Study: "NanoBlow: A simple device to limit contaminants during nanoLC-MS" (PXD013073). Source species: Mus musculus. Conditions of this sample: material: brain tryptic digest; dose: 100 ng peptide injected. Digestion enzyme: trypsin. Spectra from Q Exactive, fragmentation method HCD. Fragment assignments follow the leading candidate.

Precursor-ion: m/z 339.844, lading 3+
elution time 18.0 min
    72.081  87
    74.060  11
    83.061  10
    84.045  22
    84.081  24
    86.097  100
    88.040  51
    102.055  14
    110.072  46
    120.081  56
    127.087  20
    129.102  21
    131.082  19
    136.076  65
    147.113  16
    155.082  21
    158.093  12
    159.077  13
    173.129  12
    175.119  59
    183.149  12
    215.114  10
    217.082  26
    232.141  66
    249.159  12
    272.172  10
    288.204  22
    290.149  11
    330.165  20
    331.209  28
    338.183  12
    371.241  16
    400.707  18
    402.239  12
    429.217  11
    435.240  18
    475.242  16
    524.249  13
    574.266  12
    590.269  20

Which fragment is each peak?
175.119 = y(1) | 232.141 = y(2) | 331.209 = y(3) | 338.183 = b(3) | 524.249 = b(5) | 158.093 = y(1)-NH3 | 215.114 = y(2)-NH3 | 173.129 = a(2) | 72.081 = imm. V | 84.045 = imm. E-H2O | 86.097 = imm. L/I | 102.055 = imm. E | 110.072 = imm. H | 136.076 = imm. Y

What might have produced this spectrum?
SLHGEYVGR (99%)

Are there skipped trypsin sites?
No site was missed.

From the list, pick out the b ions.
b3 and b5.

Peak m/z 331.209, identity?
Ion: y(3). m/z: 331.209. Corresponds to the last 3 residues (VGR), charge 1+.